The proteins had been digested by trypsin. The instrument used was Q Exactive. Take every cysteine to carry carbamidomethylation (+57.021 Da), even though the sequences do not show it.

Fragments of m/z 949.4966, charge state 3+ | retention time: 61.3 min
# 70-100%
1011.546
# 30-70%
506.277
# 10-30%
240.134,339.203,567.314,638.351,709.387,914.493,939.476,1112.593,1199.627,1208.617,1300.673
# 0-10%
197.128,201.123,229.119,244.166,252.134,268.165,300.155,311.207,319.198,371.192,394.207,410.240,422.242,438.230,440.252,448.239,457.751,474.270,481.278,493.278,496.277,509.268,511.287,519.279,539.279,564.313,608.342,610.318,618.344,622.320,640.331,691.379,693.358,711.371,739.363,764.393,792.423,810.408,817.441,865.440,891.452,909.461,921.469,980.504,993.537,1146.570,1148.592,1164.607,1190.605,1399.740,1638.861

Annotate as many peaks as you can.
y3 +ATK 319.198 | y4 +E 448.239 | y5 +A 519.279 | y6 +V 618.344 | y8 +AQ 817.441 | y9 +P 914.493 | y9++ 457.751 | y10 +P 1011.546 | y10++ 506.277 | y11 +T 1112.593 | y12 +S 1199.627 | y13 +T 1300.673 | y14 +V 1399.740 | y17 +PAA 1638.861 | b2 +VE 229.119 | b3 +A 300.155 | b5 +PV 496.277 | b6 +A 567.314 | b7 +A 638.351 | b8 +A 709.387 | b10 +TE 939.476 | b13 +PTA 1208.617 | y10-H2O 993.537 | b8-H2O 691.379 | b9-H2O 792.423 | b10-H2O 921.469 | b13-H2O 1190.605 | a2 201.123 | internal PV 197.128 | internal APA 240.134 | internal APV 268.165 | internal APVA 339.203 | internal VAEA 371.192 | internal PPAQ 394.207 | internal PVAAA 410.240 | internal PAAVT 440.252 | internal PPAQV 493.278 | internal PTAPAA 509.268 | internal PVAAAT 511.287 | internal PPAQVA 564.313

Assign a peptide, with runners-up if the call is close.
  VEAPVAAATEPTAPAAVTSTPPAQVAEATK | high

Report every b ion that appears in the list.
b2, b3, b5, b6, b7, b8, b10 and b13.

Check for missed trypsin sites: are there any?
None.

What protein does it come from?
Translation initiation factor IF-2 (infB, Q1DAM6), residues 142 to 171.